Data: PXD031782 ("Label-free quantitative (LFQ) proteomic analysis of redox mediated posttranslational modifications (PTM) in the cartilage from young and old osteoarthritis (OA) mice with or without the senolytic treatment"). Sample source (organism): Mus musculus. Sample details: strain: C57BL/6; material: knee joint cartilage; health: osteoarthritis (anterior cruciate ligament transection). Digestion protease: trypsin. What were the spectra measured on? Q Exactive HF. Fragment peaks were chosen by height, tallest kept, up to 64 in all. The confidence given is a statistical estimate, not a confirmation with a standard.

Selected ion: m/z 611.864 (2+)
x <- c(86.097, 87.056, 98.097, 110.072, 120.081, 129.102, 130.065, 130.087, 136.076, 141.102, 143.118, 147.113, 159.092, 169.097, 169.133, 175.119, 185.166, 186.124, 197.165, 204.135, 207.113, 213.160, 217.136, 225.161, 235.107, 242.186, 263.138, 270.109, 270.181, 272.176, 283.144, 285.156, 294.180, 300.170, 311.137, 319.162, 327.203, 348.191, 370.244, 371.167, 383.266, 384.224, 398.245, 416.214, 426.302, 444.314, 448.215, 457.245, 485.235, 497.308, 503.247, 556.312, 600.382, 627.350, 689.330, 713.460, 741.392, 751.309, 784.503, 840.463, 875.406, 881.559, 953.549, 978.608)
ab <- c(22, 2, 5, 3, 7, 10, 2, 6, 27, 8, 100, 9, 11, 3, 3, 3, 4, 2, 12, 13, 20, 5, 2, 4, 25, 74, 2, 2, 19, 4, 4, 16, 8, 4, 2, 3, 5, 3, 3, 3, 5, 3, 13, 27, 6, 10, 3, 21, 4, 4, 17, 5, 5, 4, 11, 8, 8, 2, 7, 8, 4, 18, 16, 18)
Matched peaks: 86.097 = imm. L/I, 87.056 = imm. N, 120.081 = imm. F, 129.102 = y1-H2O, 130.087 = y1-NH3, 136.076 = imm. Y, 143.118 = a1, 147.113 = y1, 185.166 = internal VL-CO, 213.160 = internal VL, 242.186 = a2, 263.138 = internal VY, 270.181 = b2, 283.144 = internal YF-CO, 285.156 = internal VNA, 294.180 = y2, 311.137 = internal YF, 327.203 = internal LVN, 383.266 = b3, 384.224 = internal VNAV, 448.215 = internal NAVY, 457.245 = y3, 556.312 = y4, 627.350 = y5, 741.392 = y6, 840.463 = y7, 953.549 = y8
Potential peptides:
* [+57.0215]-LVLVNAVYFK [70%]